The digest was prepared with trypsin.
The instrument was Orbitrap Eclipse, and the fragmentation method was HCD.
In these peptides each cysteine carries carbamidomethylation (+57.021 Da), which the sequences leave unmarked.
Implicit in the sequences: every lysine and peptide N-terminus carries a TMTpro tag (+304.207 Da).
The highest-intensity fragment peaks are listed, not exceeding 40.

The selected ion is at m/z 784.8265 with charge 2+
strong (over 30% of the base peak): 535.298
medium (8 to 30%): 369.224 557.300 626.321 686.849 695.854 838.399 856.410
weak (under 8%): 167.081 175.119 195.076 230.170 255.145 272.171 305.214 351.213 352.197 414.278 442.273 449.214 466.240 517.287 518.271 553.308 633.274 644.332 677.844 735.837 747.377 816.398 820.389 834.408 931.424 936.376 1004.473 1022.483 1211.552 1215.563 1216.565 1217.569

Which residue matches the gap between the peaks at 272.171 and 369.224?
The gap comes to 97.053. The residue that fits is proline (P), residue mass 97.053.

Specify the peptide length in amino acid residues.
A total of 10 residues.

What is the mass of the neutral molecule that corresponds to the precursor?
Computed: 1567.638 Da. Method: (m/z − 1.00728) × 2.

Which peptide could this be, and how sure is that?
1. HDS[Phospho]PDPS[Phospho]PPR | near certain, 99%

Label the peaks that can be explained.
y1	175.119
y2	272.171
y3	369.224
y5	633.274
b1	442.273
b2	557.300
b5	936.376
y2-NH3	255.145
y3-H2O	351.213
y3-NH3	352.197
y5-H3PO4	535.298
y7-H3PO4	747.377
b3-H3PO4	626.321
b5-H3PO4	838.399
a1	414.278
parent-H3PO4++	735.837
whole tag	305.214

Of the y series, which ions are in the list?
y1, y2, y3 and y5.

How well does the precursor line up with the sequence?
The calculated m/z is 784.8270, so the error is -0.6 ppm.

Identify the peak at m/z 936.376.
Ion b5 is the peak at m/z 936.376: the first 5 residues (HDSPD), charge 1+.